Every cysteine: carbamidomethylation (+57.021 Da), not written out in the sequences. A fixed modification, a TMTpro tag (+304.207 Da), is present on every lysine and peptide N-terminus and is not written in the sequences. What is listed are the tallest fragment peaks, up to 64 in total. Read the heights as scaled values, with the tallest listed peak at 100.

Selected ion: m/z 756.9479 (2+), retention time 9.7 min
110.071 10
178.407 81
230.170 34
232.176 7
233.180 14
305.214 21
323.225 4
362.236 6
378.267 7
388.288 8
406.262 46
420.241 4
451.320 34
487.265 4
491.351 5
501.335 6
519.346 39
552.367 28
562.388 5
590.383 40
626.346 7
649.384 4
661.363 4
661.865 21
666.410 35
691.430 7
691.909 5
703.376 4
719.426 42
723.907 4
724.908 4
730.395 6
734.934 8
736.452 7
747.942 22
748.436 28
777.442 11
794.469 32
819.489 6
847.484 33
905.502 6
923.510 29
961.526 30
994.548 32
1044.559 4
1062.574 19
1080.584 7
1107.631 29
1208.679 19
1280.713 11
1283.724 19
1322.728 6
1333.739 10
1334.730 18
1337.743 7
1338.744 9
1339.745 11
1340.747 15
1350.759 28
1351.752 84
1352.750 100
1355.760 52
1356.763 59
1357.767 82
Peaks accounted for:
451.320 y1
552.367 y2
666.410 y3
794.469 y4
923.510 y5
994.548 y6
1107.631 y7
406.262 b1
519.346 b2
590.383 b3
719.426 b4
847.484 b5
961.526 b6
1062.574 b7
649.384 y3-NH3
777.442 y4-NH3
905.502 y5-H2O
501.335 b2-H2O
1044.559 b7-H2O
378.267 a1
491.351 a2
562.388 a3
691.430 a4
819.489 a5
747.942 precursor-H2O^2+
748.436 precursor-NH3^2+
305.214 intact tag
Match: TLAEQNTK
ID confidence: 0.99
Modified residues: only the fixed ones
Elemental formula: C53[13C]14H115N13[15N]4O21
Theoretical neutral mass: 1511.8805 Da
Error: +0.5 ppm
Intensity explained: 43%
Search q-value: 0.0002
Observed mass: 1511.881 Da
Stretches of unproven order: none

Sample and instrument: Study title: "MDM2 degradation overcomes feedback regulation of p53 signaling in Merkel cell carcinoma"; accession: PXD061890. The sample analysed here came from Homo sapiens. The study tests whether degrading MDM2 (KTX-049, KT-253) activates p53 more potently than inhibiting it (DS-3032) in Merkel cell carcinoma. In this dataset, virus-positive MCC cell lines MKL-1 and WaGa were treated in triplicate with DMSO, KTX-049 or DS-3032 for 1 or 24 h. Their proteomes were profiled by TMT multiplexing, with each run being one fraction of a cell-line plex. The proteins underwent trypsin digestion. Spectra from Orbitrap Fusion Lumos, fragmentation method HCD.